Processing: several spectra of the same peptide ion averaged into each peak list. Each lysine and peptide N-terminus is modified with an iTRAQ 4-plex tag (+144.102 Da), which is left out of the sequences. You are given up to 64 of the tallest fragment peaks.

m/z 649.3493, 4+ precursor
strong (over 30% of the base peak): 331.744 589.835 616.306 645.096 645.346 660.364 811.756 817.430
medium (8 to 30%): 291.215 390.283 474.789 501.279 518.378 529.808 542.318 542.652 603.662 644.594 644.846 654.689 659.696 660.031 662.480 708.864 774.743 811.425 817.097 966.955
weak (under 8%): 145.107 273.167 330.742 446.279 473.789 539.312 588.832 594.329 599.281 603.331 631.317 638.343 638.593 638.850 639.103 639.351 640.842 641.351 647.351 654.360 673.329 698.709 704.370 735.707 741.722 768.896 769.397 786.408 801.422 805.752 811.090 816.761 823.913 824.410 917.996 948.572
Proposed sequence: QVEDGIKENDTEGNDKVK - almost certain
Modified residues: only the fixed ones
Elemental formula: C98[13C]12H184N28[15N]4O39
Monoisotopic mass: 2593.3682 Da
Bond coverage: 16 of 17
Explained peaks: 291.215 [y1], 390.283 [y2], 662.480 [y3], 331.744 [y3++], 446.279 [y5++], 948.572 [y6], 474.789 [y6++], 539.312 [y7++], 589.835 [y8++], 647.351 [y9++], 704.370 [y10++], 768.896 [y11++], 603.662 [y12+++], 641.351 [y13+++], 660.364 [y14+++], 698.709 [y15+++], 741.722 [y16+++], 774.743 [y17+++], 273.167 [b1], 501.279 [b3], 616.306 [b4], 673.329 [b5], 786.408 [b6], 529.808 [b7++], 594.329 [b8++], 708.864 [b10++], 823.913 [b12++], 966.955 [b15++], 735.707 [b16+++], 638.343 [y9-H2O++], 599.281 [b4-NH3], 644.846 [parent-H2O++++], 645.096 [parent-NH3++++], 631.317 [int. KEND], 145.107 [tag ion], 638.850 [y9-H2O++ isotope], 639.351 [y9-H2O++ 2nd isotope], 645.346 [parent-NH3++++ isotope], 769.397 [y11++ isotope], 824.410 [b12++ isotope]

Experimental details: Material from Plasmodium falciparum was analysed. The peptide ions were fragmented by HCD.